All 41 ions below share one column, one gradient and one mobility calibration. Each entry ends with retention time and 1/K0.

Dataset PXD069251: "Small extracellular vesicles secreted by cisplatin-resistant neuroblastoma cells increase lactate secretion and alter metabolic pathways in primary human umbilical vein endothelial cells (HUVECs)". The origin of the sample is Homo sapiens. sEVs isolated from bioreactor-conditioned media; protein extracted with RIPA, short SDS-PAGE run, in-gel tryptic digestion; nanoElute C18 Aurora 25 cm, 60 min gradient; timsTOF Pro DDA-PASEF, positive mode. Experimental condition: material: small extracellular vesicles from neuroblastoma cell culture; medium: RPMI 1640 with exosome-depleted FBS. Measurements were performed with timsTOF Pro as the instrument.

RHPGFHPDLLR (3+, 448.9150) RT 15.1 min; 1/K0 = 0.795
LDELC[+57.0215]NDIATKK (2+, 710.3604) RT 18.3 min; 1/K0 = 1.001
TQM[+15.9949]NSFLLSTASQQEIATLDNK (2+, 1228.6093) RT 41.4 min; 1/K0 = 1.267
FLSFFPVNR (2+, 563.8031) RT 44.5 min; 1/K0 = 0.887
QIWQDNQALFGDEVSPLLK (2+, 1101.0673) RT 49.8 min; 1/K0 = 1.219
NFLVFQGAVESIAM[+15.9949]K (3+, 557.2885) RT 47.4 min; 1/K0 = 0.839
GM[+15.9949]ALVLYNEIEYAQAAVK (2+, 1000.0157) RT 47.8 min; 1/K0 = 1.188
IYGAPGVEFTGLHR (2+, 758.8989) RT 31.2 min; 1/K0 = 1.083
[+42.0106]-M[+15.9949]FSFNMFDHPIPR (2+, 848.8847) RT 49.0 min; 1/K0 = 1.121
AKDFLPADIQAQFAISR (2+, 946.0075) RT 41.5 min; 1/K0 = 1.149
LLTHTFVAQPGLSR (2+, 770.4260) RT 25.9 min; 1/K0 = 1.057
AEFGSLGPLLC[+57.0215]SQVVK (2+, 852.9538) RT 44.5 min; 1/K0 = 1.099
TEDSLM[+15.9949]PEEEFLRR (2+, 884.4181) RT 30.1 min; 1/K0 = 1.101
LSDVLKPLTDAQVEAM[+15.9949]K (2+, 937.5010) RT 31.9 min; 1/K0 = 1.181
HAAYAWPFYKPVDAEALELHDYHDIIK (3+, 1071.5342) RT 42.4 min; 1/K0 = 1.230
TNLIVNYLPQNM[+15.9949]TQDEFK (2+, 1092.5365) RT 40.9 min; 1/K0 = 1.217
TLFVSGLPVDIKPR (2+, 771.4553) RT 39.7 min; 1/K0 = 1.131
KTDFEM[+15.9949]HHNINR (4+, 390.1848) RT 8.0 min; 1/K0 = 0.714
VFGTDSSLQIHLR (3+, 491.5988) RT 31.8 min; 1/K0 = 0.793
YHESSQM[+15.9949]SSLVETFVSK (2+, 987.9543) RT 29.2 min; 1/K0 = 1.150
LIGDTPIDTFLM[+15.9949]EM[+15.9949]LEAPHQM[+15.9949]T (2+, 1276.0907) RT 53.3 min; 1/K0 = 1.318
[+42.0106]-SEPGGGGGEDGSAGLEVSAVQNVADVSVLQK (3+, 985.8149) RT 48.5 min; 1/K0 = 1.218
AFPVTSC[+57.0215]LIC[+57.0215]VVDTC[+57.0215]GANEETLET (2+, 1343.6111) RT 54.4 min; 1/K0 = 1.328
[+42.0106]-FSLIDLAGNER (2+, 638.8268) RT 50.0 min; 1/K0 = 0.934
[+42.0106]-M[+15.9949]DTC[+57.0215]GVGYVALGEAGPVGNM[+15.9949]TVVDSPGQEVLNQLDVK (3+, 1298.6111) RT 55.0 min; 1/K0 = 1.219
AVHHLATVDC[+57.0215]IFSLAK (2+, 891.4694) RT 34.4 min; 1/K0 = 1.138
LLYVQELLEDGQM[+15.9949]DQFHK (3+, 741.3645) RT 45.1 min; 1/K0 = 0.972
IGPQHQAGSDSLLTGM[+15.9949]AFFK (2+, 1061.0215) RT 36.0 min; 1/K0 = 1.195
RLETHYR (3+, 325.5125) RT 8.9 min; 1/K0 = 0.682
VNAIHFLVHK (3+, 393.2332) RT 20.9 min; 1/K0 = 0.713
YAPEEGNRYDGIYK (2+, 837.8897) RT 18.2 min; 1/K0 = 1.065
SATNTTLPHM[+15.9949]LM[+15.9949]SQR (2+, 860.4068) RT 15.8 min; 1/K0 = 1.076
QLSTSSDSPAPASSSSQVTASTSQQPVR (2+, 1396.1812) RT 20.5 min; 1/K0 = 1.269
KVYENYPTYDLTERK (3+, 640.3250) RT 20.2 min; 1/K0 = 0.878
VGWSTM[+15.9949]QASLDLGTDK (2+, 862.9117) RT 32.9 min; 1/K0 = 1.083
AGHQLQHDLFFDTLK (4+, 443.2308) RT 31.5 min; 1/K0 = 0.792
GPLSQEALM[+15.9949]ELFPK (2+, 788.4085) RT 46.2 min; 1/K0 = 1.075
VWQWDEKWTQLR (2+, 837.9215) RT 38.2 min; 1/K0 = 1.106
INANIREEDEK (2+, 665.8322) RT 11.1 min; 1/K0 = 0.947
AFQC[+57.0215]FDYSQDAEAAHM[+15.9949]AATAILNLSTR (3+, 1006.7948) RT 51.5 min; 1/K0 = 1.046
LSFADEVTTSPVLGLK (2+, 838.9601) RT 45.3 min; 1/K0 = 1.101